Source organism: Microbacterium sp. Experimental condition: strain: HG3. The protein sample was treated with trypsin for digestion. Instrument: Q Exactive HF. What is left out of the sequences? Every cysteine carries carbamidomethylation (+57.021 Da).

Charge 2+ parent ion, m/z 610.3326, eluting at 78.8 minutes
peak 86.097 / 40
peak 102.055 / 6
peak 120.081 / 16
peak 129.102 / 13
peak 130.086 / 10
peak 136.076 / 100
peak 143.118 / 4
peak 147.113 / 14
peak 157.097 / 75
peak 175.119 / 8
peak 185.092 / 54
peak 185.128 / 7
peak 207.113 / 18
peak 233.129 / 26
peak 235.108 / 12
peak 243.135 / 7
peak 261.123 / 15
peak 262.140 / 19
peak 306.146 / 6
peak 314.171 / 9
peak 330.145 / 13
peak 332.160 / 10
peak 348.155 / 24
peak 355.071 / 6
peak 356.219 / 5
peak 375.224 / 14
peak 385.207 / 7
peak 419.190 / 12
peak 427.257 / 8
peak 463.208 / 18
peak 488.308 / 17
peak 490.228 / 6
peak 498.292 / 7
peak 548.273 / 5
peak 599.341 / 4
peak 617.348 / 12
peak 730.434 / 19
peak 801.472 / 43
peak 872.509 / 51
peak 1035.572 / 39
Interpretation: SPYAALELLDK
Est. probability: 99%
Molecular formula: C56H90N12O18
Error: +0.9 ppm
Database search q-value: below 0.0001
Residues whose order the peaks leave open: S1-P2
Peak labels:
147.11 y1
262.14 y2
375.22 y3
488.31 y4
617.35 y5
730.43 y6
801.47 y7
872.51 y8
1035.57 y9
185.09 b2
348.16 b3
419.19 b4
490.23 b5
129.10 y1-H2O
130.09 y1-NH3
599.34 y5-H2O
330.15 b3-H2O
157.10 a2
185.13 internal-AL
207.11 internal-YA-CO
233.13 internal-PY-CO
235.11 internal-YA
243.14 internal-LE
261.12 internal-PY
306.15 internal-YAA
314.17 internal-ALE
332.16 internal-PYA
356.22 internal-LEL
385.21 internal-AALE
427.26 internal-ALEL
86.10 immonium L/I
102.06 immonium E
136.08 immonium Y